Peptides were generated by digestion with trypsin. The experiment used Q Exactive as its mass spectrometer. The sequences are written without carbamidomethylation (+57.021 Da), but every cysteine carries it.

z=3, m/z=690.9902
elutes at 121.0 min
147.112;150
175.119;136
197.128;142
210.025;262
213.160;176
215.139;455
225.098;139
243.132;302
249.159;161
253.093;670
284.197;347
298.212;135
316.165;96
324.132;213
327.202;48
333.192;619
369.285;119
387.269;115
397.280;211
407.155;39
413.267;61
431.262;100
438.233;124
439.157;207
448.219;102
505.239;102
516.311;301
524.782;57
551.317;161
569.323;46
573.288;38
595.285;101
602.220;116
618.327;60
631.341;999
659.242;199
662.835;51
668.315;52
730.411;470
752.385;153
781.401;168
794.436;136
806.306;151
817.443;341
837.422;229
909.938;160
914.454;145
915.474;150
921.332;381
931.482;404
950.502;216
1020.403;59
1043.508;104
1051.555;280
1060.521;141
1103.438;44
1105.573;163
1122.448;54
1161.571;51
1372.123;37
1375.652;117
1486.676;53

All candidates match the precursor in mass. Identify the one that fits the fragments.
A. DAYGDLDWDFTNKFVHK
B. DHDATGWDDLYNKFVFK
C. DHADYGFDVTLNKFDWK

C
b and y ions matched in the spectrum: 2 for A, 5 for B and 16 for C.

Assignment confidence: secure
Interpreted peaks: {"y1": 147.112, "y2": 333.192, "y3": 448.219, "y4": 595.285, "y6": 837.422, "y7": 950.502, "y8": 1051.555, "y15++": 909.938, "b2": 253.093, "b3": 324.132, "b4": 439.157, "b5": 602.220, "b6": 659.242, "b7": 806.306, "b8": 921.332, "b9": 1020.403, "y2-NH3": 316.165, "b10-H2O": 1103.438, "a2": 225.098, "int ADYG": 407.155, "int NKFD": 505.239}